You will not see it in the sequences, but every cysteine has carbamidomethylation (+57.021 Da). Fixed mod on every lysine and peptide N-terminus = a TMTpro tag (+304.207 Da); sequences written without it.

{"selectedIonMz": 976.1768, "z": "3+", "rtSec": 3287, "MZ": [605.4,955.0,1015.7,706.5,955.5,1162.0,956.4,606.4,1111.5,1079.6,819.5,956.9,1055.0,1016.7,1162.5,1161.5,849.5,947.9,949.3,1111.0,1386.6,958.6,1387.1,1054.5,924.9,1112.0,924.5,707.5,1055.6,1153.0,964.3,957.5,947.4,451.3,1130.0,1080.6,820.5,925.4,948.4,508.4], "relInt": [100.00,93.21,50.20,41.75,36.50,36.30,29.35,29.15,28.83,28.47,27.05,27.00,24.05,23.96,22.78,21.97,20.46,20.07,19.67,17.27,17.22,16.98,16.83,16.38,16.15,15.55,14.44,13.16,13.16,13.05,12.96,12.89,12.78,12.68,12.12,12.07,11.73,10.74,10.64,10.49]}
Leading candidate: SRWDETPASQM(+15.99)GGSTPVLTPGK 0.90
Mods: oxidation on M11 | Chemical formula: C114[13C]14H206N30[15N]4O41S | Monoisotopic mass: 2925.5152 Da | Precursor mass error: -2.2 ppm | Backbone bonds with an ion: 8 of 21 | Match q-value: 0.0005 | Neutral mass: 2925.509 Da | Order not fixed by the main ion series: S1-D4, E5-T6, P7-T15, P16-V17
Ion assignments: 451.3 -> y1 +K | 508.4 -> y2 +G | 605.4 -> y3 +P | 706.5 -> y4 +T | 819.5 -> y5 +L | 1015.7 -> y7 +PV | 924.9 -> y16(2+) | 849.5 -> b4 | 1079.6 -> b6 +ET | 956.9 -> b15(2+) | 1054.5 -> b17(2+) +PV | 1111.5 -> b18(2+) +L | 1162.0 -> b19(2+) +T | 947.4 -> b15-H2O(2+) | 1153.0 -> b19-NH3(2+) or b19-H2O(2+) | 606.4 -> y3 M+1 | 707.5 -> y4 M+1 | 820.5 -> y5 M+1 | 1016.7 -> y7 M+1 | 1080.6 -> b6 M+1

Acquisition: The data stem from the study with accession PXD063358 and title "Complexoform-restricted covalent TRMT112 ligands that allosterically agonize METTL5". The sample originates from Homo sapiens. Sample conditions: strain: Ramos; material: cells; extract: streptavidin enrichment of probe-labelled proteins (protein-directed ABPP); method: TMT multiplex, MS3, Orbitrap; multiplexed conditions: DMSO or competitors FWG-1A, FWG-1B, FWG-2A, FWG-2B (50 µM, 3 h) followed by alkyne probes FWG-3A, FWG-3B, FWG-4A, FWG-4B (10 µM, 1 h); fraction: 08. Digested with trypsin. Spectra were acquired by CID fragmentation. Fragment m/z values are accurate only to about 0.5.